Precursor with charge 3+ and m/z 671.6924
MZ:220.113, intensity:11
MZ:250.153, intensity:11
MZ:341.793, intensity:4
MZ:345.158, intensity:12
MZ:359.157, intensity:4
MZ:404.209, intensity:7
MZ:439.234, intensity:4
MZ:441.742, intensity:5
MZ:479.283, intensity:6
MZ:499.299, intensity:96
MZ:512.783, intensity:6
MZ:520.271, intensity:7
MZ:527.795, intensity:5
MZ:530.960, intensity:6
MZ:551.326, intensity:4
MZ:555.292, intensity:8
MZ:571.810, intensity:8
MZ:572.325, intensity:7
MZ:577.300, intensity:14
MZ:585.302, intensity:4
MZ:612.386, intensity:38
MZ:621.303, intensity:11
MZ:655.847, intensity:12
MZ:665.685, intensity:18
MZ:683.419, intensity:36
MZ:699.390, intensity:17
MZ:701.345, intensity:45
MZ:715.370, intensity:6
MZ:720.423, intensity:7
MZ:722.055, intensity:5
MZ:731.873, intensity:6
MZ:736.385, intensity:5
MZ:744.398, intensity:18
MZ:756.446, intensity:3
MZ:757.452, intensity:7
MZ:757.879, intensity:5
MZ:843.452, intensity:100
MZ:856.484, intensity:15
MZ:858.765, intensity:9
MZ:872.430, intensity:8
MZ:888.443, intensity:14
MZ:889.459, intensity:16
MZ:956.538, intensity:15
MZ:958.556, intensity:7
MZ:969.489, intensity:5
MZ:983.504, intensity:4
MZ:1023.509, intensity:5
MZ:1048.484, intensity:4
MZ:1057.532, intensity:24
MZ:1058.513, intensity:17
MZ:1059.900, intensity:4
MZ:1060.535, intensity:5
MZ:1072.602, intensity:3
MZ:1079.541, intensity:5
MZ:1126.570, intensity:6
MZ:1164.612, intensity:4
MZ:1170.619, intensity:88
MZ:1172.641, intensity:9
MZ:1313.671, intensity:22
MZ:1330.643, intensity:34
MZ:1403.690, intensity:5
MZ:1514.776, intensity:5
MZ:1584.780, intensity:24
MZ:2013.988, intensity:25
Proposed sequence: SLHTLFGDK(cm)LC(cam)AIPNLR
Confidence in the match: fair
Other contenders: none
Measured neutral mass: 2012.055 Da
Fragment annotation: y4 (499.299); y4 2+ (250.153); y5 (612.386); y6 (683.419); y7 (843.452); y8 (956.538); y9 2+ (571.810); b4 (439.234); b6 (699.390); b9 (1057.532); b10 (1170.619); b11 (1330.643); b12 2+ (701.345); b13 (1514.776); b13 2+ (757.879); b9-H2O 2+ (520.271); b10-NH3 2+ (577.300); parent-H2O 3+ (665.685); int. LC(cam)A (345.158); int. GDK(cm) (359.157)

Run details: Species: Mus musculus. Experimental condition: material: kidney. Protease: trypsin. MS/MS acquired on timsTOF Pro. These are deconvoluted peaks, so an ion of higher charge, the precursor included, can appear at its 1+ m/z.